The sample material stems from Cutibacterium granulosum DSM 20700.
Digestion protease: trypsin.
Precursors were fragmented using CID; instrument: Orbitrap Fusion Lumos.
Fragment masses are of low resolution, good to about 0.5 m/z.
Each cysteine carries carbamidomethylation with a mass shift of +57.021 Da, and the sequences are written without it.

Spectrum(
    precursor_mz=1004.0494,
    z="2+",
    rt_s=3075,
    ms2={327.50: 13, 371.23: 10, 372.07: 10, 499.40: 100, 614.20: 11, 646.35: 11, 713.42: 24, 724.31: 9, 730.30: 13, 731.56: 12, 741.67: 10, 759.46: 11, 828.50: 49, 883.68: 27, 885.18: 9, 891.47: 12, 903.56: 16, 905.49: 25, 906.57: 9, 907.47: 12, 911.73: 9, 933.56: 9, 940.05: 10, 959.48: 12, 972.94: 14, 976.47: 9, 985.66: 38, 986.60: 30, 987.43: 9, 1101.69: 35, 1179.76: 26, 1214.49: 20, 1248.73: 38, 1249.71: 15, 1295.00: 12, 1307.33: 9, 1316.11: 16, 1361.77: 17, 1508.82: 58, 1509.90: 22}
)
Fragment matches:
ion	m/z
y3	371.23
y6	713.42
y7	828.50
y10	1101.69
y11	1248.73
y12	1361.77
y13	1508.82
y16++	883.68
y17++	940.05
b6	646.35
b7	759.46
b8	906.57
b11	1179.76
b7-H2O	741.67
a7	731.56
y4 or b5	499.40
y11 M+1	1249.71
y13 M+1	1509.90
Candidate: KILGSFLFTGDDVDKPVR (confidence 99%)
Mods: none
Chemical formula: C92H147N23O27
Calculated mass: 2006.0837 Da
Precursor error: +0.3 ppm
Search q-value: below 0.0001
Measured neutral mass: 2006.084 Da